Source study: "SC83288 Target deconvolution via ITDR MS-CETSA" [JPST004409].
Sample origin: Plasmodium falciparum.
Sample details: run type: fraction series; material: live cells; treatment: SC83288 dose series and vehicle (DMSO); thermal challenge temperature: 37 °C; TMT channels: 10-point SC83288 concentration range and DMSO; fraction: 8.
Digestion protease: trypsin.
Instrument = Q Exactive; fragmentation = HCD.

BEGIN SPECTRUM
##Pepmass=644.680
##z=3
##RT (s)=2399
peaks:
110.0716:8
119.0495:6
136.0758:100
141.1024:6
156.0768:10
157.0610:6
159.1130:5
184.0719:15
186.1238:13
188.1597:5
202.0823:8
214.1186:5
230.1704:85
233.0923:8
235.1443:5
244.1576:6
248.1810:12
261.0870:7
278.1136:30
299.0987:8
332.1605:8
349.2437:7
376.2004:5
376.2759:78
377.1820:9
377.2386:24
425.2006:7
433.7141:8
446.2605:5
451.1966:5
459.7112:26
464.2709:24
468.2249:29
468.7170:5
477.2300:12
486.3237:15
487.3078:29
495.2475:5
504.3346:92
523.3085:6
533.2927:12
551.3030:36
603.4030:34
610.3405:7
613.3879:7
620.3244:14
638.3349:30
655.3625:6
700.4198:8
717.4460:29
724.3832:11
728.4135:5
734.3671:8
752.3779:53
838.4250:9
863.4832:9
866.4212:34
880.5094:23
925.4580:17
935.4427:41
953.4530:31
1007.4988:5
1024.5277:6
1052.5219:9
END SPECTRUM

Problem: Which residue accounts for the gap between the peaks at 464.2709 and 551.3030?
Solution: Observed 87.0321, residue mass 87.0320, matched to serine (S).

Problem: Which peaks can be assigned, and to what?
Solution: [(136.0758, "imm. Y"), (184.0719, "internal SN-H2O"), (186.1238, "internal NV-CO"), (202.0823, "internal SN"), (214.1186, "internal NV"), (230.1704, "tag ion"), (244.1576, "y2-NH3 2+"), (278.1136, "internal YN"), (349.2437, "a1"), (376.2759, "y1"), (377.1820, "internal VYN"), (377.2386, "b1"), (446.2605, "b2-H2O"), (464.2709, "b2"), (486.3237, "y2-H2O"), (487.3078, "y2-NH3"), (504.3346, "y2"), (523.3085, "a3"), (533.2927, "b3-H2O"), (551.3030, "b3"), (603.4030, "y3"), (610.3405, "a4"), (620.3244, "b4-H2O"), (638.3349, "b4"), (700.4198, "y4-NH3"), (717.4460, "y4"), (724.3832, "a5"), (734.3671, "b5-H2O"), (752.3779, "b5"), (838.4250, "a6"), (863.4832, "y5-NH3"), (866.4212, "b6"), (880.5094, "y5"), (925.4580, "a7"), (935.4427, "b7-H2O"), (953.4530, "b7"), (1024.5277, "a8"), (1052.5219, "b8")]

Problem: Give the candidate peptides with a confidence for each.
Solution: {"[TMT6plex]-FSSSNNSVYNVQK[TMT6plex]": 0.99}

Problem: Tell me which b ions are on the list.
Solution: b1, b2, b3, b4, b5, b6, b7 and b8.

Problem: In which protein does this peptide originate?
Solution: Merozoite surface protein 1 (MSP1, Q8I0U8), residues 551 to 563.

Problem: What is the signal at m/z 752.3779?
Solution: The peak at m/z 752.3779 belongs to b5, i.e. the first 5 residues (FSSSN), charge 1+.

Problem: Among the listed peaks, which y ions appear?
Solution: y1, y2, y3, y4 and y5.